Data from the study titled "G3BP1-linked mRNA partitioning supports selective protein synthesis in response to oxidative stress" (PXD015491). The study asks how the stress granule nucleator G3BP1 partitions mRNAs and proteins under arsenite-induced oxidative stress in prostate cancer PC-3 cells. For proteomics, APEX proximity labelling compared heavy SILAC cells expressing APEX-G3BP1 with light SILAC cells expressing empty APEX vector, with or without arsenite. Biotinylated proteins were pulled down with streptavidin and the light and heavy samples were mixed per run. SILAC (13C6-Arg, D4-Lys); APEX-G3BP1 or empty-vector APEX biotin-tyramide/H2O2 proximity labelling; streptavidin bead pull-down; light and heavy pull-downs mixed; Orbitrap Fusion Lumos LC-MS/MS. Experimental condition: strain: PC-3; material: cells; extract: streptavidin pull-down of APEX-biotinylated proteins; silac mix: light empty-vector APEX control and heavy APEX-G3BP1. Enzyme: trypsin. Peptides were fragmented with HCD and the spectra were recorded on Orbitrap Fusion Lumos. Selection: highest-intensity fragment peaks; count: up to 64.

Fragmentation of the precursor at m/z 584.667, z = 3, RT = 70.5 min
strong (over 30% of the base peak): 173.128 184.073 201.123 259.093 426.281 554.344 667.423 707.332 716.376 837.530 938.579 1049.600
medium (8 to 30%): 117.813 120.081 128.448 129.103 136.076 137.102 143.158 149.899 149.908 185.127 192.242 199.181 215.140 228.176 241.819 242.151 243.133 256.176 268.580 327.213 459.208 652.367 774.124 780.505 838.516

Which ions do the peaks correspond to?
a2: 173.128
y6: 667.423
y8: 837.530
y5: 554.344
y9: 938.579
b2: 201.123
y4: 426.281
y10-H2O: 1049.600
internal EE: 259.093
b4: 459.208
y3: 327.213
y7: 780.505
internal IQ: 242.151
internal EL: 243.133
internal EL-CO: 215.140
y2: 256.176

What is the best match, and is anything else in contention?
#1 TVEELLETGLIQVATK[Label:13C(6)15N(2)] (0.99)

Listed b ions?
b2 and b4.

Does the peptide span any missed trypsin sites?
It has none.

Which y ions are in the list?
y2, y3, y4, y5, y6, y7, y8 and y9.

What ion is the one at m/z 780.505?
The peak at m/z 780.505 is the ion y7, which here means the last 7 residues (LIQVATK), charge 1+.